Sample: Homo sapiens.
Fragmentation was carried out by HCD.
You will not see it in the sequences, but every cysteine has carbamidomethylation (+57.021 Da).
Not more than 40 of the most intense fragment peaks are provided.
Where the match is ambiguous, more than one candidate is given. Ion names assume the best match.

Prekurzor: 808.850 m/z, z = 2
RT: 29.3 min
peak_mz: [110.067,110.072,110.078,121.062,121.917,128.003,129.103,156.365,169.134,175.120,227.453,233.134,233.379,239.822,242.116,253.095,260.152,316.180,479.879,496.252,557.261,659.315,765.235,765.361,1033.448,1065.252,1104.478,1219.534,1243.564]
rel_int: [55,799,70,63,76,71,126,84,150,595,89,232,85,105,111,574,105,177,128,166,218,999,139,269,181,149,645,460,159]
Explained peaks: {"y1 +R": 175.120, "y4 +YGT": 496.252, "y5 +Y": 659.315, "y8 +QMD": 1033.448, "y9 +A": 1104.478, "a2": 233.134, "internal-HD": 253.095, "imm(H)": 110.072}
Proposed peptide: M(ox)IHDAQMDYYGTR
Reliability: 90%
Modified residues: oxidation on M1
Organism: Homo sapiens
Observed mass: 1615.685 Da